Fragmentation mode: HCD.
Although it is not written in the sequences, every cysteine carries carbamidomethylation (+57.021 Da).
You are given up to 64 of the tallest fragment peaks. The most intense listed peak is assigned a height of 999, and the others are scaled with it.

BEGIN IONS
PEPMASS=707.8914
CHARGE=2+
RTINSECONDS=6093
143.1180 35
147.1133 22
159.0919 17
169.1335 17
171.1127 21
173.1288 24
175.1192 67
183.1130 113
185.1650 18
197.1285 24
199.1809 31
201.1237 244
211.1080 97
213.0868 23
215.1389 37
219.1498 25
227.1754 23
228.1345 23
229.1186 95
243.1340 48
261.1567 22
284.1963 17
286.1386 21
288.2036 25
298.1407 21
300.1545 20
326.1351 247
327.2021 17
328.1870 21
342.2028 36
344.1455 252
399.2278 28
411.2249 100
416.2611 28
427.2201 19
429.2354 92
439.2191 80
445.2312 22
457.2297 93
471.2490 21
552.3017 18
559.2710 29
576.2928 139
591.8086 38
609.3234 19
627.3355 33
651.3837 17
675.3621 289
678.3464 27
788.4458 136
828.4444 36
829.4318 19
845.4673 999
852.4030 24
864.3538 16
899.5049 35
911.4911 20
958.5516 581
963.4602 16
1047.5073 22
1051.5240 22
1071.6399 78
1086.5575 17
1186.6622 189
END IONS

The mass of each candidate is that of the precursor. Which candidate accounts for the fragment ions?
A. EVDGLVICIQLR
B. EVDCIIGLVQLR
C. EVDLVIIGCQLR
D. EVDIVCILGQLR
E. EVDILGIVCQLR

E fits best. The matched b and y ions number 7 for A, 7 for B, 10 for C, 9 for D and 14 for E.

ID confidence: 0.99
Peaks accounted for: {"y7": 845.4673, "y8": 958.5516, "y5": 675.3621, "b3": 344.1455, "b3-H2O": 326.1351, "a2": 201.1237, "y10": 1186.6622, "y4": 576.2928, "y6": 788.4458, "b2-H2O": 211.1080, "b2": 229.1186, "b4": 457.2297, "a4": 429.2354, "b4-H2O": 439.2191, "y9": 1071.6399, "y1": 175.1192, "y7-NH3": 828.4444, "internal DIL": 342.2028, "internal LG-CO": 143.1180, "b6": 627.3355, "internal IL-CO": 199.1809, "y4-NH3": 559.2710, "y3": 416.2611, "y2": 288.2036, "internal IL": 227.1754, "internal VDI": 328.1870, "internal LG": 171.1127, "b6-H2O": 609.3234, "b5-H2O": 552.3017, "internal ILG": 284.1963}